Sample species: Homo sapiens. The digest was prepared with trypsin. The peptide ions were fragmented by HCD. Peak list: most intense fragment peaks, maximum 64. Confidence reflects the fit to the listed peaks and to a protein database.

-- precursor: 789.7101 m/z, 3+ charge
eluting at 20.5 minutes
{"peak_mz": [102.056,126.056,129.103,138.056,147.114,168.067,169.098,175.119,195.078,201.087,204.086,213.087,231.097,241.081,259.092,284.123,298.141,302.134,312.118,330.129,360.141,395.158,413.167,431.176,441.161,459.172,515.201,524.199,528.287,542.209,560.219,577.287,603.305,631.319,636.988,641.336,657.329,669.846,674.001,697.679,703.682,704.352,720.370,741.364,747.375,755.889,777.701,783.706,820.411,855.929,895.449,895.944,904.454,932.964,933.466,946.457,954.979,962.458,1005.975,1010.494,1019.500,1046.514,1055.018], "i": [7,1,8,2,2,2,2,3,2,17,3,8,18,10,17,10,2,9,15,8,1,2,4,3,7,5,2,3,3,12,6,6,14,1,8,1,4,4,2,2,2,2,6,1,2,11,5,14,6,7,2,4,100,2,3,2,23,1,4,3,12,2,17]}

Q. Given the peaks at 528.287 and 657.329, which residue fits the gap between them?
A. gap=129.042; residue=glutamate (E); residue mass=129.043

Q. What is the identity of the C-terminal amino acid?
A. R (arginine).

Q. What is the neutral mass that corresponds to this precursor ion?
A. 2366.108 Da; that is (m/z − 1.00728) times 3.

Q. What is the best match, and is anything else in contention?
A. {"EEAETPAEATGKPQRDEAGPQR": "99%"}

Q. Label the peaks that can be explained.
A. a1 (102.06) | int PA (169.10) | y1 (175.12) | int EA (201.09) | a2 (231.10) | b2-H2O (241.08) | b2 (259.09) | int PAE (298.14) | a3 (302.13) | b3-H2O (312.12) | b3 (330.13) | a4 (431.18) | b4-H2O (441.16) | b4 (459.17) | y5 (528.29) | b5-H2O (542.21) | b5 (560.22) | y10++ (577.29) | y11++ (641.34) | y6 (657.33) | y12++ (669.85) | y20+++ (703.68) | y13++ (720.37) | y14-NH3++ (747.38) | y14++ (755.89) | parent-H2O+++ (783.71) | y15++ (820.41) | y16++ (855.93) | y17-H2O++ (895.45) | y17-NH3++ (895.94) | y17++ (904.45) | y18-NH3++ (946.46) | y18++ (954.98) | y19-H2O++ (1010.49) | y19++ (1019.50) | y20-NH3++ (1046.51) | y20++ (1055.02)